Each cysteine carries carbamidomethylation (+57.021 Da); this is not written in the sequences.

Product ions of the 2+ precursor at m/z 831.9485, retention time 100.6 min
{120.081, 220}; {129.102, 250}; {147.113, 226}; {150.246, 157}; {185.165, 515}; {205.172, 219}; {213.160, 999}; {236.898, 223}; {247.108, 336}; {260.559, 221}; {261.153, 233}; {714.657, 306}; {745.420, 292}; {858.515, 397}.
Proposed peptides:
1. IVVTGM[Oxidation]GMINSLGLNK (65%)
2. IVVTGMGM[Oxidation]INSLGLNK (25%)
Observed mass: 1661.882 Da
Assignments, assuming the first: 129.102 (y1-H2O), 147.113 (y1), 185.165 (a2), 213.160 (b2), 261.153 (y2), 745.420 (y7), 858.515 (y8)

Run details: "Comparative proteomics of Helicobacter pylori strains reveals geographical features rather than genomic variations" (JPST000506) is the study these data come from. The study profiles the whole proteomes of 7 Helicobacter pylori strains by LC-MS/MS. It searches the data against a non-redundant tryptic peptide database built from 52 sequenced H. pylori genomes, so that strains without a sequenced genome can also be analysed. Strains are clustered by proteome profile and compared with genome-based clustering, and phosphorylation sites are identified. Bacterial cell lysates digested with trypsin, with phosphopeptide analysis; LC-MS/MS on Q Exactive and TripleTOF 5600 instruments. Recorded for this sample: organism: Helicobacter pylori. Proteolysis was carried out with trypsin.